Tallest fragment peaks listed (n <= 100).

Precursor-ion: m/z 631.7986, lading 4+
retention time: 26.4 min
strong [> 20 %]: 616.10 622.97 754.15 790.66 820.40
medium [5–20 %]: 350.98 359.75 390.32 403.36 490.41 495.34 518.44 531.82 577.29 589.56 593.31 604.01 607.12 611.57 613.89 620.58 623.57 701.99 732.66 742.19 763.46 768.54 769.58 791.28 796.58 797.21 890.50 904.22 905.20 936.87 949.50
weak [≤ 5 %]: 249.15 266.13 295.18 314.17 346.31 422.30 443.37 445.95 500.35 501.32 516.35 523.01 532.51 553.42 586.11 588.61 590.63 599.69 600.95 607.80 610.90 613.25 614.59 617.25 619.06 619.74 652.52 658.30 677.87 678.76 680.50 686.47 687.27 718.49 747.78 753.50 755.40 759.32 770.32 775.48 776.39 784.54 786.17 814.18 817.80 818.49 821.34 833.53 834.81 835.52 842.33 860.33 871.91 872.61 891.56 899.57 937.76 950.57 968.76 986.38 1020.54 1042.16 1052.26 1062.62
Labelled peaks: y3 (390.32), y4 (518.44), y5 (589.56), y6 (718.49), y7 (833.53), y8 (890.50), y19^3 (701.99), y21^3 (754.15), y22^3 (796.58), b2 (266.13), b4 (422.30), b14^2 (768.54), b17^2 (904.22), y5 13C (590.63), y8 13C (891.56)
What it could be:
1. HQGVMVGM[Oxidation]GMRSTFVGDEAQSKR (likely)
2. HQGVMVGMGM[Oxidation]RSTFVGDEAQSKR (unlikely)
3. HQGVMVGM[Oxidation]GQKDSYVGDEAQSKR via the M+1 peak (unlikely)
From protein: Actin (CGI_10020413, K1RVE3)
Residues: 41-63
Taxon: Magallana gigas

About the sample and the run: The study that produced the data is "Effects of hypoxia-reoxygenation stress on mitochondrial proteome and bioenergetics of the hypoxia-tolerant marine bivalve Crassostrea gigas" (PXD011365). The sample was sourced from Magallana gigas. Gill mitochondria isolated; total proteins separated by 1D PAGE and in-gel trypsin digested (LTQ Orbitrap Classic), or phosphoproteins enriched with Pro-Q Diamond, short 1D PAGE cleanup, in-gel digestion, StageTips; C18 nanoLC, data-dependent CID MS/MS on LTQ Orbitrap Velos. Sample conditions: material: gill mitochondria. Digestion protease: trypsin. Precursor fragmentation: CID. Fragment tolerance: 0.5 m/z.